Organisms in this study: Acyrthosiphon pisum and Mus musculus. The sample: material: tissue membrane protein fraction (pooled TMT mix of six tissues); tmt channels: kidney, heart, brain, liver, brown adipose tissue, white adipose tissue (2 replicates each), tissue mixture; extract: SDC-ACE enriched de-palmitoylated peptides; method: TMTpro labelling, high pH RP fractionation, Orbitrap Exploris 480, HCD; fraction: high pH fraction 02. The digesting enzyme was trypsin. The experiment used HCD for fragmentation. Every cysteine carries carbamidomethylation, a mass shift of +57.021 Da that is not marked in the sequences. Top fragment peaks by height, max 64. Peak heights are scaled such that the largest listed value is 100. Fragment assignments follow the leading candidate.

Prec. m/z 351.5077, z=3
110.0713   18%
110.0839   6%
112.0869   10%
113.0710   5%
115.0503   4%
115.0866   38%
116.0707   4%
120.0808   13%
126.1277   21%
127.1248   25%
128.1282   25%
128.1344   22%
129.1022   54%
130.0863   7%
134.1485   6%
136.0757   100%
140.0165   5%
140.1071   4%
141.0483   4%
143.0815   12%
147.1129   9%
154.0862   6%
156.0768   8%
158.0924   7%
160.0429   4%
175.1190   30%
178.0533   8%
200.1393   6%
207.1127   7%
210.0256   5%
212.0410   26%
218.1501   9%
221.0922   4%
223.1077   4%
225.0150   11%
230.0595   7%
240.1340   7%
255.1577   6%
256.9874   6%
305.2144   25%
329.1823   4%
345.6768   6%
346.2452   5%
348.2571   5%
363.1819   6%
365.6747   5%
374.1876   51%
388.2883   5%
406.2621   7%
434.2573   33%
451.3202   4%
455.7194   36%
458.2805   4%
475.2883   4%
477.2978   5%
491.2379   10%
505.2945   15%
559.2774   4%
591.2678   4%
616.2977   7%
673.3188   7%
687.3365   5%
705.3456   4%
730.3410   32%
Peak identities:
- 136.08: imm Y
- 115.09: a2
- 455.72: y9^2+
- 175.12: y1
- 143.08: b2
- 491.24: y10^2+
- 112.09: imm R-NH3
- 158.09: y1-NH3
- 673.32: y7-NH3
- 616.30: y6-NH3
- 363.18: y3
- 345.68: y7^2+
- 365.67: y8-NH3^2+
- 221.09: YG internal
- 559.28: y5-NH3
- 115.05: GG internal
Interpretation: AAYGGGGRGMR (prob. 99%)
Modified residues: none
Formula: C42H69N17O13S
Calculated mass: 1051.4981 Da
Error: +3.0 ppm
Explained intensity: 34%
Bonds covered: 5 of 10
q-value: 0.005
Measured neutral mass: 1051.501 Da
Order taken from the database: Y3-G4, G5-R8, G9-M10